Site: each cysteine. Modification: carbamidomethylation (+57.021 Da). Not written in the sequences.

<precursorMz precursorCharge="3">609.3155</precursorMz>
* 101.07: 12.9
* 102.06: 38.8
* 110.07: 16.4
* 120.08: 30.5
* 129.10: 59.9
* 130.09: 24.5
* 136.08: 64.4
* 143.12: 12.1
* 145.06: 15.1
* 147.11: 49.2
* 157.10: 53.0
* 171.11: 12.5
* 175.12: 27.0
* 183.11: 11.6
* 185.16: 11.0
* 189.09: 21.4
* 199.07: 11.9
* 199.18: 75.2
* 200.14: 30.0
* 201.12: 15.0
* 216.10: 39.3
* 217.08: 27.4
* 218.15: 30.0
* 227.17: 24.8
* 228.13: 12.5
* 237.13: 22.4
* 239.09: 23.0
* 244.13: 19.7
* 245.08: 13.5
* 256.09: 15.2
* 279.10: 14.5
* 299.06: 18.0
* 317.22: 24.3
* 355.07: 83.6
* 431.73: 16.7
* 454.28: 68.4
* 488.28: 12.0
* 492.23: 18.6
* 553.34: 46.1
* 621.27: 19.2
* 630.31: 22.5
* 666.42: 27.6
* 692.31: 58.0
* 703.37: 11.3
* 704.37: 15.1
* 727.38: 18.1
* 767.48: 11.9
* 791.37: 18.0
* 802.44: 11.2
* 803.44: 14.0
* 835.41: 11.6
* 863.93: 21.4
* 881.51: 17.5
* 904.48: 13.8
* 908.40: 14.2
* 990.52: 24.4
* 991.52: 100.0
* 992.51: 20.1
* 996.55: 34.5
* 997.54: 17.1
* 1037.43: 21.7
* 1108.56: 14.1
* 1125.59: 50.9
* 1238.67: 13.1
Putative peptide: VGSETNIQ(deam)DNTLVHVAK
Posterior probability: 75%
Not ruled out: VGSETNIQDN(deam)TLVHVAK (prob. 20%)
From protein: Uncharacterized protein (AXG93_1052s1320, A0A176VU33)
Organism: Marchantia polymorpha
Measured neutral mass: 1824.925 Da
Fragment assignments (best match): y1 147.11; y2 218.15; y3 317.22; y4 454.28; y5 553.34; y6 666.42; y7 767.48; y8 881.51; y9 996.55; y10 1125.59; y11 1238.67; y13^2 727.38; y15^2 835.41; y16^2 863.93; b2 157.10; b3 244.13; y1-NH3 130.09; y2-H2O 200.14; y2-NH3 201.12; y10-NH3 1108.56; a2 129.10; Imm-E 102.06; Imm-H 110.07

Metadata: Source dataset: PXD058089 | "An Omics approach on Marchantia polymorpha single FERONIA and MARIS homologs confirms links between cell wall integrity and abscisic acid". Sample origin: Marchantia polymorpha. Sample conditions: run type: fraction series; material: thallus with rhizoids; pooled conditions: Tak-1, Tak-2, Mpfer-1, Mpmri-1; extract: strong cation exchange fractionation; fraction: SCX fraction 6. For digestion, trypsin was used. Instrument = Q Exactive Plus; fragmentation = HCD.